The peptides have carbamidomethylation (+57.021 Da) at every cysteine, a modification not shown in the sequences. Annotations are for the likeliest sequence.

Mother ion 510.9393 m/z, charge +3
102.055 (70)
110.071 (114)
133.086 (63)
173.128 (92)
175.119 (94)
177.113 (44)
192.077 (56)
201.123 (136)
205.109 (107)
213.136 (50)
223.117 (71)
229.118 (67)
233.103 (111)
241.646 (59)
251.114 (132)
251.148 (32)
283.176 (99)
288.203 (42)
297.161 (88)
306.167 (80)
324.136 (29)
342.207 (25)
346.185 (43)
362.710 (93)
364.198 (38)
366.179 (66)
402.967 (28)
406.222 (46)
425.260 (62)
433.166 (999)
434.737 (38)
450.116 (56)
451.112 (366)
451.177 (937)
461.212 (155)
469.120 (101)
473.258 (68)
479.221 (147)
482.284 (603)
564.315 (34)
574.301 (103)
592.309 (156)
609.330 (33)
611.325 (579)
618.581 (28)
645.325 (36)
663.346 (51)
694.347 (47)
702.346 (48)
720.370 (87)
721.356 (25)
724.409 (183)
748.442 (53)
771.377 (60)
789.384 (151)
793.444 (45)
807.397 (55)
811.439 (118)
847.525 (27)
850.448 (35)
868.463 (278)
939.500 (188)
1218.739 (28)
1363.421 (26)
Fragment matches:
mz,ion
102.055,immonium E
110.071,immonium H
173.128,int. SL-28
175.119,y1
201.123,int. SL
213.136,y3^2
223.117,a2
229.118,int. LD
233.103,b2-18
241.646,y4^2
251.114,b2
251.148,int. HL
288.203,y2
297.161,y5-18^2
306.167,y5^2
346.185,b3-18
362.710,y6^2
364.198,b3
366.179,int. HLD
406.222,y7^2
425.260,y3
434.737,y8^2
461.212,b4-18
473.258,y13^3
479.221,b4
482.284,y4
564.315,a5
574.301,b5-18
592.309,b5
611.325,y5
663.346,b6
720.370,b7
724.409,y6
789.384,b8-18
807.397,b8
811.439,y7
850.448,y8-18
868.463,y8
939.500,y9
Best hit: [Acetyl]-AHLDIAGSLEGHLR [almost certain, 99%]
Modified residues: acetylation on the N-terminus | Chemical formula: C66H107N21O21 | Mass error: +0.7 ppm | Bond coverage: 13 of 13 | Protein: Apolipoprotein B-100 (APOB, P04114) | Species: Homo sapiens | Neutral mass: 1529.796 Da | Order not fixed by the main ion series: none

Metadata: Source species: Homo sapiens. The digesting enzyme was trypsin. Fragmented using HCD.